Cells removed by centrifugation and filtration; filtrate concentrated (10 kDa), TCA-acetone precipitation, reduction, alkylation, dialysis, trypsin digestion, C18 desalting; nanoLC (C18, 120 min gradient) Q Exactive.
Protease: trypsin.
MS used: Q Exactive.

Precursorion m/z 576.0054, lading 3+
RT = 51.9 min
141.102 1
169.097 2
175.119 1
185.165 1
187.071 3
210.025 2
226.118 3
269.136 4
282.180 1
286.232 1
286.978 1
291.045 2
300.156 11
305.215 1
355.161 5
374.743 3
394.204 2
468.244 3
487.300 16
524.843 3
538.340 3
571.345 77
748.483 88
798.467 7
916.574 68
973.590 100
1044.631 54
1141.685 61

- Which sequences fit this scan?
  DALVSVPAGPAPLLHLR [0.99]

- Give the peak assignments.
    141.102 internal PA-CO
  169.097 internal PA
  175.119 y1
  187.071 b2
  226.118 internal PAG
  282.180 internal APL
  300.156 b3
  374.743 y6 2+
  468.244 b5-H2O
  487.300 y9 2+
  571.345 y11 2+
  748.483 y6
  916.574 y8
  973.590 y9
  1044.631 y10
  1141.685 y11

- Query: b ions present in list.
  b2 and b3.